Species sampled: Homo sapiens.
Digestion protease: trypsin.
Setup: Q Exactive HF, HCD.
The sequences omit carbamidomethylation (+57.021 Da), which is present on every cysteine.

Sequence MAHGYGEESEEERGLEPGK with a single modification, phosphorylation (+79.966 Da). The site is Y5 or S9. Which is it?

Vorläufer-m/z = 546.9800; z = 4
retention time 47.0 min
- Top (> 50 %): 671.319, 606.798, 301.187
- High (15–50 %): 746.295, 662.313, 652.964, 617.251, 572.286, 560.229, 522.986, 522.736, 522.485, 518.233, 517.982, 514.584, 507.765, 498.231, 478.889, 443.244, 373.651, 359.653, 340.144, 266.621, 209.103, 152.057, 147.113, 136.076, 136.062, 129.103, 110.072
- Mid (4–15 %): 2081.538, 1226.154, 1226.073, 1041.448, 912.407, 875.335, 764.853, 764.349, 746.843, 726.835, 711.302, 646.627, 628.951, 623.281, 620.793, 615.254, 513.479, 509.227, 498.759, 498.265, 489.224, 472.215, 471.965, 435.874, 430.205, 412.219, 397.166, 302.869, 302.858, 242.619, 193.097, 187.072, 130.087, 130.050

S9 fits b(7)++ at 373.651, b(6) at 617.251 and b(7) at 746.295; the alternative, Y5, fails to. The modification is assigned to S9: MAHGYGEES[+79.9663]EEERGLEPGK.

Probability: 99%
Identified fragments: immonium H 110.072 | y(1)-H2O 129.103 | y(1)-NH3 130.087 | immonium Y 136.076 | y(1) 147.113 | int GE 187.072 | int AH 209.103 | y(3) 301.187 | b(3) 340.144 | b(7)++ 373.651 | b(4) 397.166 | y(4)-H2O 412.219 | y(8)++ 443.244 | int EERG 472.215 | y(9)-H2O++ 498.759 | y(9)++ 507.765 | p-H3PO4++++ 522.485 | p-H3PO4++++ isotope 522.736 | p-H3PO4++++ 2nd isotope 522.986 | b(5) 560.229 | y(10)++ 572.286 | y(11)-H3PO4++ 606.798 | b(6) 617.251 | y(12)-H3PO4++ 671.319 | y(12)-H2O++ 711.302 | b(7) 746.295 | y(14)-H3PO4++ 764.349 | y(14)-H3PO4++ isotope 764.853 | b(8) 875.335